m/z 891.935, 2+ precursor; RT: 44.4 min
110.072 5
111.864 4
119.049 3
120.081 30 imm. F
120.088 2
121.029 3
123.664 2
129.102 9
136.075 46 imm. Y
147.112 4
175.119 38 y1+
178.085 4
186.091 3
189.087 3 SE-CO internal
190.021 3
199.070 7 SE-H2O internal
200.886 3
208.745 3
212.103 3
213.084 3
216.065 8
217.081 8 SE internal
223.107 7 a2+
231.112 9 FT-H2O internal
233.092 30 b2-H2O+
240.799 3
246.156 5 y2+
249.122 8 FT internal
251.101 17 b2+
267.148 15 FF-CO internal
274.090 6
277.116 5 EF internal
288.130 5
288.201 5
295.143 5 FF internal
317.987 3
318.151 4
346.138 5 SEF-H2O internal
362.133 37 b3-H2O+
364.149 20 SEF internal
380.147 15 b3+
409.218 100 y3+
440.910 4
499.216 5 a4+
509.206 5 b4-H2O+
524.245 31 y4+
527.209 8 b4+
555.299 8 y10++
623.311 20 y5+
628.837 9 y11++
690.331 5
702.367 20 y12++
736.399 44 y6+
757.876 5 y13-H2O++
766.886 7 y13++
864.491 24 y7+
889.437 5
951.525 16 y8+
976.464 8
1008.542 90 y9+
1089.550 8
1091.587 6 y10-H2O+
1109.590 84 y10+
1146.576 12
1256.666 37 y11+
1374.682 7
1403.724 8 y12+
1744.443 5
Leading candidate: YSEFFTGSKLVDYAR (very strong, 99%)
PTMs: none
Formula: C83H119N19O25
Monoisotopic mass: 1781.8625 Da
Explained intensity: 85%
Backbone bonds with an ion: 13 of 14
Source protein: 45 kDa calcium-binding protein (SDF4, Q9BRK5)
Residues: 342-356
Residues the ladder does not order: Y1-S2

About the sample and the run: The sample is from Homo sapiens. Cleavage enzyme: trypsin. How were the ions fragmented? By HCD.